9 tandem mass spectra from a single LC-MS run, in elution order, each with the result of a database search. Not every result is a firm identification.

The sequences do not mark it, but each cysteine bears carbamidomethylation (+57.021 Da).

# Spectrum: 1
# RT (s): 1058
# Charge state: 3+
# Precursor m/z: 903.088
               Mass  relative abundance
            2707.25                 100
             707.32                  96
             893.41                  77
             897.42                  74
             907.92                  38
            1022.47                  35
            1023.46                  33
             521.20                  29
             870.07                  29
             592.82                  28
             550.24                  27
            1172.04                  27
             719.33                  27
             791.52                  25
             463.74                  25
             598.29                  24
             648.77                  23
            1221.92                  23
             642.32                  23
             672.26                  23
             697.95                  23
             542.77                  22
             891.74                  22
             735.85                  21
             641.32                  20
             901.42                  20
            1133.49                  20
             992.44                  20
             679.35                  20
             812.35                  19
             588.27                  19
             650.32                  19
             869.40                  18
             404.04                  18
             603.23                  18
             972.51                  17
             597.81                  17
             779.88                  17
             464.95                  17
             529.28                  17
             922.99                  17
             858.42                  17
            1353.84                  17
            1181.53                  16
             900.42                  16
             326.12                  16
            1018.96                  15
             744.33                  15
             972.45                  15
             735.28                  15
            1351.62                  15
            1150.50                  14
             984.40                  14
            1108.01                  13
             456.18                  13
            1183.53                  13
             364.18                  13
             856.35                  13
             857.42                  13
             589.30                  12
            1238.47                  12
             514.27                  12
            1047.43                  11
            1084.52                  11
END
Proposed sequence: unassigned

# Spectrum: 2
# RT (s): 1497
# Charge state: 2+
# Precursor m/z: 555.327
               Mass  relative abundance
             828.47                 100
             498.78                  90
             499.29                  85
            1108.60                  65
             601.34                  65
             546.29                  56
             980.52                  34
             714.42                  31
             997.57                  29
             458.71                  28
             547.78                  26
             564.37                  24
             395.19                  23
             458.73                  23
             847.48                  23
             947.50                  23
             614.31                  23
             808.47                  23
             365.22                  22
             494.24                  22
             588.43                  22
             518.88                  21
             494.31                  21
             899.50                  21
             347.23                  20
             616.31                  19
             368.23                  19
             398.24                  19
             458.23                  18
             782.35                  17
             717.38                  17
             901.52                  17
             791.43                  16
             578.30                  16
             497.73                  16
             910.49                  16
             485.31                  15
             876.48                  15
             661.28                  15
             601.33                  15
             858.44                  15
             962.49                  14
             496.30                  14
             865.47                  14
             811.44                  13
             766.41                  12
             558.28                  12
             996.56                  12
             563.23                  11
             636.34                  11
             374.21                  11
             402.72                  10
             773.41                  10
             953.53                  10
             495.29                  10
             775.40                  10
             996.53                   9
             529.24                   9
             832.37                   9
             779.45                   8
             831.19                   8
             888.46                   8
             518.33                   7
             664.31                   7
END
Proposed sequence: LPANLVQAQR - 90%
Peak annotations:
y7 828.47
y9^2+ 498.78
y5 601.34
y6 714.42
y8 899.50
y7-NH3 811.44
y9 996.56
y3 374.21
internal PANLV 495.29

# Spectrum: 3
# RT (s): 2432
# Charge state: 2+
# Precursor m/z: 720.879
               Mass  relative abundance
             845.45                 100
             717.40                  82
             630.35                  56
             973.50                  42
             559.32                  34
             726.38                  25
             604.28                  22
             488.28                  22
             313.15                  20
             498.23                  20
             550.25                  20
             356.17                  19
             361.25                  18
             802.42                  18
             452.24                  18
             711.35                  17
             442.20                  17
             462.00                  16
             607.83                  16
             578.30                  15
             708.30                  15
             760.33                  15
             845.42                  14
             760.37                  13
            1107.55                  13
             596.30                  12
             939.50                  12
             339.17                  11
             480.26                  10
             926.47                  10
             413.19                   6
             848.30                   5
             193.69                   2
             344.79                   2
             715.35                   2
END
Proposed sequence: unknown

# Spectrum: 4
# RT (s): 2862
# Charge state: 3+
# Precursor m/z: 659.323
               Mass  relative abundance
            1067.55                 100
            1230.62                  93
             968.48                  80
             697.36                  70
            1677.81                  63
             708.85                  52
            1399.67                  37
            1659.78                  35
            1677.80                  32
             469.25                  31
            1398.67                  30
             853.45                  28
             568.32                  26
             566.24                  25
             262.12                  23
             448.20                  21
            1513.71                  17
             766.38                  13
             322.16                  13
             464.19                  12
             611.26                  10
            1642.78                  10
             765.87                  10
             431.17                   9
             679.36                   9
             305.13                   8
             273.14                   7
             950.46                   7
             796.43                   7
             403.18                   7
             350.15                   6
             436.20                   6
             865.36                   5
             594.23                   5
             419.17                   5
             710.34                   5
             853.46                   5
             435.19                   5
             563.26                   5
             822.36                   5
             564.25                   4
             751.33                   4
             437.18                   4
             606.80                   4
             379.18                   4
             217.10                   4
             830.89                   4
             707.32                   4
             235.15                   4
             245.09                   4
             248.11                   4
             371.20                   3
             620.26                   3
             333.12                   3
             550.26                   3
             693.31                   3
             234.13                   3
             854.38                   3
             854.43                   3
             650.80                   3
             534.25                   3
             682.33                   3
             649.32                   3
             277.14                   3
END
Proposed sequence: unassigned

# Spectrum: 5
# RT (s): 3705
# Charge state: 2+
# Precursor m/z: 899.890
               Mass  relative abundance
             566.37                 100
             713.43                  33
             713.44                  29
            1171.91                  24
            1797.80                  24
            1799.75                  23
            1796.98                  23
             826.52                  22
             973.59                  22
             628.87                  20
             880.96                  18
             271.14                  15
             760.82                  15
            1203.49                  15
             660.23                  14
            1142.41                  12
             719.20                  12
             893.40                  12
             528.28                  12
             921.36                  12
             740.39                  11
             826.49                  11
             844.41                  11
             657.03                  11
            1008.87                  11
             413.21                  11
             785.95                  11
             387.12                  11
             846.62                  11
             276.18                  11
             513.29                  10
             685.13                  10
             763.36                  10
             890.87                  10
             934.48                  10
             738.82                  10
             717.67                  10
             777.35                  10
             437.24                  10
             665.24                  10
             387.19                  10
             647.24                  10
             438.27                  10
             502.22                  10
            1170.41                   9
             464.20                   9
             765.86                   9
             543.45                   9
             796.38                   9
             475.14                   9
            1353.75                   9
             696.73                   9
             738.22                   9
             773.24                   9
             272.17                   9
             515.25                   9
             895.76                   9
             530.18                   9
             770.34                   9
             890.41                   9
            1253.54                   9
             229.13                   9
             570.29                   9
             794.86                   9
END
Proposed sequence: unidentified

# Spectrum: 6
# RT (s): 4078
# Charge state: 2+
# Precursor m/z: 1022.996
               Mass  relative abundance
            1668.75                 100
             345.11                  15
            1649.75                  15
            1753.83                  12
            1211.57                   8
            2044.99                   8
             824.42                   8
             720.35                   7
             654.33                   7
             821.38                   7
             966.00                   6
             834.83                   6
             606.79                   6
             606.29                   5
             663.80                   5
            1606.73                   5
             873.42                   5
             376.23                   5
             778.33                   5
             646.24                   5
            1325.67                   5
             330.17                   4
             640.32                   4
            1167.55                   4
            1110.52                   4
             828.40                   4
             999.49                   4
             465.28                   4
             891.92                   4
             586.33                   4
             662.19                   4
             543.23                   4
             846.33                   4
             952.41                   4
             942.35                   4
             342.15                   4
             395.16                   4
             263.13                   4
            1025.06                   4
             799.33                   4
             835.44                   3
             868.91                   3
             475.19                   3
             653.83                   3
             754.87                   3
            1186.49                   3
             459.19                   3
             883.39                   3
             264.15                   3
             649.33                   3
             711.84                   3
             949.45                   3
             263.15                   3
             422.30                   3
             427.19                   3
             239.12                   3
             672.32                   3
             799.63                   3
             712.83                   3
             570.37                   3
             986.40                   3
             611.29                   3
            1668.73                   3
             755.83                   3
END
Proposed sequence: none found

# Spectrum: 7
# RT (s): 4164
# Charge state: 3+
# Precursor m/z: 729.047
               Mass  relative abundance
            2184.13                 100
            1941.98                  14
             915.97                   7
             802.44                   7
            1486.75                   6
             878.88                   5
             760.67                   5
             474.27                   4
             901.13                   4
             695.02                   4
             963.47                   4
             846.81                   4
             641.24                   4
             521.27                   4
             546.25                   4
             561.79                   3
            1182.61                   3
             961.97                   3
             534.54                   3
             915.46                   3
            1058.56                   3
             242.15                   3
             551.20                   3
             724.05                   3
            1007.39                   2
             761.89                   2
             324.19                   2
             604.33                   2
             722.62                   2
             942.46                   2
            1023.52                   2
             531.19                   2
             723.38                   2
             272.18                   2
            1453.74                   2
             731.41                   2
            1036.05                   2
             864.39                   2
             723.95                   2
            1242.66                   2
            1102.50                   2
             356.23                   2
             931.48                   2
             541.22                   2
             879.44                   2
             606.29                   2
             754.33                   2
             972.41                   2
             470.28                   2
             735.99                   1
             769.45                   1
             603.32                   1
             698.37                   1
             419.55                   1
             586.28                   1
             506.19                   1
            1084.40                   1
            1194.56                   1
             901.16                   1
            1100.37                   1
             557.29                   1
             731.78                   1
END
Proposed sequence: no confident match
Seems to contain ions of: NKLNDLEDALQQAKEDLAR, charge 3, m/z 728.71; its peaks: y6 731.41, y7 802.44, y9 1058.56, y13 1486.75, y17 1941.98

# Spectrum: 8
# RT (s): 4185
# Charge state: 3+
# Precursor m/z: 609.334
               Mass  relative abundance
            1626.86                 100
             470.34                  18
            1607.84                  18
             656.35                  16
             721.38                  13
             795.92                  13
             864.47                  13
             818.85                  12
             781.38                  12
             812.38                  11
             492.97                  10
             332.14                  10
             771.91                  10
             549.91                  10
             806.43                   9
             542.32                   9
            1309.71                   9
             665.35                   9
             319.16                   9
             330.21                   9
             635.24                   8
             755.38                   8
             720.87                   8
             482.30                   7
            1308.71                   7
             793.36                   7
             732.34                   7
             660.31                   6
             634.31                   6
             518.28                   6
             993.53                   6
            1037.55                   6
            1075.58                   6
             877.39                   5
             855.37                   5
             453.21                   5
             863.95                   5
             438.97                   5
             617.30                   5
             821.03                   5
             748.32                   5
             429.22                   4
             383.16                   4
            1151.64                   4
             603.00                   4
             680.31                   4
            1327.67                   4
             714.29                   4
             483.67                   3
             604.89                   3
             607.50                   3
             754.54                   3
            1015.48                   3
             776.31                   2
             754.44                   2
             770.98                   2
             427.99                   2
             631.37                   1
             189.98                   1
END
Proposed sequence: unidentified

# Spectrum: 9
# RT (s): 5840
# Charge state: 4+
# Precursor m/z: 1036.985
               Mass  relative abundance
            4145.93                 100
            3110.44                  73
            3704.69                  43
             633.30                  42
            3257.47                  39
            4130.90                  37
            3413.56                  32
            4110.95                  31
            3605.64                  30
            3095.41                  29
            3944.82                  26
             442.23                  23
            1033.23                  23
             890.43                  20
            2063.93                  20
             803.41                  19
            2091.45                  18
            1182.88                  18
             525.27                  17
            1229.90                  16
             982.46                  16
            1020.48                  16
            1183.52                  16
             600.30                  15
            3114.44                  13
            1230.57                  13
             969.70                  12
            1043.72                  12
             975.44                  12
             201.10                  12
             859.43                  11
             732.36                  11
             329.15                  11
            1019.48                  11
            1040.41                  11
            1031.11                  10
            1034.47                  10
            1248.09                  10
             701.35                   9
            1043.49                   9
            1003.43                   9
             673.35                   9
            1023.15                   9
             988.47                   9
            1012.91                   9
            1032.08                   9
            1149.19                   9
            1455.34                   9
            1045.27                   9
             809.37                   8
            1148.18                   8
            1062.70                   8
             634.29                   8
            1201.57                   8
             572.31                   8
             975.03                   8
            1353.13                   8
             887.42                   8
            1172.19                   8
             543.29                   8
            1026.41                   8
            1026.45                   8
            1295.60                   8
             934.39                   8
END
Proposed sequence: unassigned

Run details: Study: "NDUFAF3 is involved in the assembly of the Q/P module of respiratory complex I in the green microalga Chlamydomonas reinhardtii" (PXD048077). The sample analysed here came from Chlamydomonas reinhardtii. The study asks how mitochondrial complex I, including the ferredoxin bridge and carbonic anhydrase domain, is assembled in Chlamydomonas reinhardtii, focusing on the assembly factor NDUFAF3. Mitochondria from a strain with C-terminally 3xFLAG-tagged NDUFAF3 were used for anti-FLAG immunoprecipitations, compared with wild-type mitochondria. Protein G immunoprecipitations with or without TYKY antibodies were also run, and interacting proteins were identified by mass spectrometry. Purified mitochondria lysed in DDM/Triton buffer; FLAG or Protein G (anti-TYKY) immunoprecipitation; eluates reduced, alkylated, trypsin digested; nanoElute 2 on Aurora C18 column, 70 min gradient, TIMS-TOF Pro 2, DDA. Experimental condition: material: purified mitochondria; extract: immunoprecipitation eluate. The proteins underwent trypsin digestion. Recorded on Q Exactive.